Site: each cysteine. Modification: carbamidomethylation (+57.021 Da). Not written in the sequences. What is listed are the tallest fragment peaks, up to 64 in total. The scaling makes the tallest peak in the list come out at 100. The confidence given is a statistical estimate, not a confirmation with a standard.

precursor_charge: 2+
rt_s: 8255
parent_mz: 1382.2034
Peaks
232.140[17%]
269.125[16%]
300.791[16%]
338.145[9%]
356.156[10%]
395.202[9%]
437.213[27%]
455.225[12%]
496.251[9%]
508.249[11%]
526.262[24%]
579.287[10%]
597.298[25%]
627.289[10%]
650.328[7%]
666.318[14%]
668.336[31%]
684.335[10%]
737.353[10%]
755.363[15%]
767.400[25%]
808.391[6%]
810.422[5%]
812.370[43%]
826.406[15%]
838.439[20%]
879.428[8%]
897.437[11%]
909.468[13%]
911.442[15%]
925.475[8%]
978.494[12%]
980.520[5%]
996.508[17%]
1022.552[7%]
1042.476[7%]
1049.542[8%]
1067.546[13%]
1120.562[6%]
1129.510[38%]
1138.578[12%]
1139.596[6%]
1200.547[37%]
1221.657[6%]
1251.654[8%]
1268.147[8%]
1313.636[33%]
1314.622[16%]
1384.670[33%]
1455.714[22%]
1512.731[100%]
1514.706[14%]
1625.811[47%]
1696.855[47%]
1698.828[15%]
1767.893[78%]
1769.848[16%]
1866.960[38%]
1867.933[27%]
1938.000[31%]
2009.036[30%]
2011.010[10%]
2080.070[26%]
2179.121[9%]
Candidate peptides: {"SAAPGGGSVAAAVAALGAALASMVGQMTYGR": "99%"}
Mods: none; Formula: C117H195N35O38S2; Bond coverage: 22 of 30; Species: Rattus norvegicus; Observed mass: 2762.392 Da; Order not fixed by the main ion series: S1-S8, G30-R31
Interpreted peaks:
| m/z | ion |
|---|---|
| 232.140 | y2 |
| 269.125 | internal PGGG |
| 356.156 | internal PGGGS |
| 395.202 | y3 |
| 455.225 | internal PGGGSV |
| 496.251 | y4 |
| 627.289 | y5 |
| 666.318 | b9-18 |
| 684.335 | b9 |
| 737.353 | b10-18 |
| 755.363 | b10 |
| 808.391 | b11-18 |
| 812.370 | y7 |
| 826.406 | b11 |
| 879.428 | b12-18 |
| 897.437 | b12 |
| 911.442 | y8 |
| 925.475 | y19-17^2 |
| 978.494 | b13-18 |
| 996.508 | b13 |
| 1042.476 | y9 |
| 1049.542 | b14-18 |
| 1067.546 | b14 |
| 1120.562 | b15-18 |
| 1129.510 | y10 |
| 1138.578 | b15 |
| 1200.547 | y11 |
| 1251.654 | b16 |
| 1313.636 | y12 |
| 1384.670 | y13 |
| 1455.714 | y14 |
| 1512.731 | y15 |
| 1625.811 | y16 |
| 1696.855 | y17 |
| 1767.893 | y18 |
| 1866.960 | y19 |
| 1938.000 | y20 |
| 2009.036 | b25 |
| 2080.070 | y22 |
| 2179.121 | y23 |

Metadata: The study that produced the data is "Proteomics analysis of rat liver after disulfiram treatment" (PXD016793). Species: Rattus norvegicus. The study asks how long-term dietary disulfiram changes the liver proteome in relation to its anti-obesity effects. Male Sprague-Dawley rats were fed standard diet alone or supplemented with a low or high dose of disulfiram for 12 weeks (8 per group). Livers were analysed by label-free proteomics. The sample: strain: Sprague-Dawley; material: liver; treatment: disulfiram; dose: 100 mg/kg body weight; medium: standard diet; time: 12 weeks. enzyme=trypsin. How were the spectra acquired? On Q Exactive, using HCD.